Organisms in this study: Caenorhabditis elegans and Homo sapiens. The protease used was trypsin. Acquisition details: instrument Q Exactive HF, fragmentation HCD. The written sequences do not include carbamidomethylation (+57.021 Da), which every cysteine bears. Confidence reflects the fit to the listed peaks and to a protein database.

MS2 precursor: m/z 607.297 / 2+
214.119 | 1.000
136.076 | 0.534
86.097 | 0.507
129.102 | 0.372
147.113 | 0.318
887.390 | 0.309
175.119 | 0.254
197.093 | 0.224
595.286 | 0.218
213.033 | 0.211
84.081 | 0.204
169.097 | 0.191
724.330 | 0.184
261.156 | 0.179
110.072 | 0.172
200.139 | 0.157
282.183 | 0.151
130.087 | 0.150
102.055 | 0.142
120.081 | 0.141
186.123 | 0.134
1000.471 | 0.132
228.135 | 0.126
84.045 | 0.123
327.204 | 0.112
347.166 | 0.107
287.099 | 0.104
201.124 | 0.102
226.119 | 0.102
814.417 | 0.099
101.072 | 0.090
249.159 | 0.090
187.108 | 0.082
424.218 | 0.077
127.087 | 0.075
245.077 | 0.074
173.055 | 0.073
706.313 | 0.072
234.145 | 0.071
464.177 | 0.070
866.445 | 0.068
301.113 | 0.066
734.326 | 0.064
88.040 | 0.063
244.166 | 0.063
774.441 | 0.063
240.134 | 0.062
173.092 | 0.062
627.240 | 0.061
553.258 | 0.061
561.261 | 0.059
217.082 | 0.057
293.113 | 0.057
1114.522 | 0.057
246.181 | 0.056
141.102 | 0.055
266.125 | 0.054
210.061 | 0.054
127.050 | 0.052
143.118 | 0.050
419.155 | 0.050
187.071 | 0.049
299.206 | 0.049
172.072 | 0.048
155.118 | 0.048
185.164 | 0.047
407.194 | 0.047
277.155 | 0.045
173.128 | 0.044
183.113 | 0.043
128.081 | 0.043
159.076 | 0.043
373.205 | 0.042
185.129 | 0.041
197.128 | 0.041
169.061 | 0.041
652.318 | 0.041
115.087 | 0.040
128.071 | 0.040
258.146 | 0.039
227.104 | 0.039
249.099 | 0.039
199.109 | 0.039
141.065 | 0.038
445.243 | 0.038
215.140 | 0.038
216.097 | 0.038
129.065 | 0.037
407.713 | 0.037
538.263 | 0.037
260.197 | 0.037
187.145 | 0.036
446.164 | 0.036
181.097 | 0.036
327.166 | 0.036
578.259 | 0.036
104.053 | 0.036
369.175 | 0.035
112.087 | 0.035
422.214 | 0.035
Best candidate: VNIYEGNYNK
Estimated probability: 99%
Not ruled out: none in contention
Monoisotopic mass: 1212.5775 Da
Matched intensity: 58%
Bond coverage: 9 of 9
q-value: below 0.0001
Observed mass: 1212.579 Da
Residues whose order the peaks leave open: none
Matched peaks: 84.045 (imm E-H2O) | 84.081 (imm K-NH3) | 86.097 (imm L/I) | 102.055 (imm E) | 129.102 (y1-H2O) | 130.087 (y1-NH3) | 136.076 (imm Y) | 147.113 (y1) | 159.076 (internal EG-CO) | 169.061 (internal EG-H2O) | 172.072 (internal GN) | 186.123 (a2) | 187.071 (internal EG) | 197.093 (b2-NH3) | 200.139 (internal NI-CO) | 214.119 (b2) | 228.135 (internal NI) | 249.159 (internal IY-CO) | 261.156 (y2) | 277.155 (internal IY) | 293.113 (internal YE) | 299.206 (a3) | 301.113 (internal EGN) | 327.204 (b3) | 407.194 (y3-NH3) | 424.218 (y3) | 464.177 (internal YEGN) | 538.263 (y4) | 578.259 (y5-NH3) | 595.286 (y5) | 706.313 (y6-H2O) | 724.330 (y6) | 887.390 (y7) | 1000.471 (y8) | 1114.522 (y9)